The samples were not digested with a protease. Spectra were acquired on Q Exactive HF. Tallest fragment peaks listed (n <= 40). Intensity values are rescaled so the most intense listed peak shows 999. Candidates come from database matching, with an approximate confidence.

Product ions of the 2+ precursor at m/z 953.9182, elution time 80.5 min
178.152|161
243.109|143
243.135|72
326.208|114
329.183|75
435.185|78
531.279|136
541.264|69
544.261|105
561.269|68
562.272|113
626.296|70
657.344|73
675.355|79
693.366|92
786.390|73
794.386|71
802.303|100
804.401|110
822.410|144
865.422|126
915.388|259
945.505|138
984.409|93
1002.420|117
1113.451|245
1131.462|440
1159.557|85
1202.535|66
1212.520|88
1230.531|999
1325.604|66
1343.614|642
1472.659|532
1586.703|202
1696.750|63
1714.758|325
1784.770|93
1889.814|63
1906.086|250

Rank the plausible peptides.
* HSGFEDELSEVLENQSS (confidence 0.99)

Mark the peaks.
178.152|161 ?
243.109|143 internal-NQ
243.135|72 internal-EL
326.208|114 ?
329.183|75 ?
435.185|78 y4
531.279|136 ?
541.264|69 ?
544.261|105 ?
561.269|68 ?
562.272|113 ?
626.296|70 ?
657.344|73 ?
675.355|79 ?
693.366|92 ?
786.390|73 ?
794.386|71 ?
802.303|100 b7
804.401|110 ?
822.410|144 ?
865.422|126 ?
915.388|259 b8
945.505|138 ?
984.409|93 b9-18
1002.420|117 b9
1113.451|245 b10-18
1131.462|440 b10
1159.557|85 ?
1202.535|66 a11
1212.520|88 b11-18
1230.531|999 b11
1325.604|66 b12-18
1343.614|642 b12
1472.659|532 b13
1586.703|202 b14
1696.750|63 b15-18
1714.758|325 b15
1784.770|93 b16-17
1889.814|63 ?
1906.086|250 ?

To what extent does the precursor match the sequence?
The error is -0.5 ppm, given a calculated m/z of 953.9187.

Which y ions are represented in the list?
y4.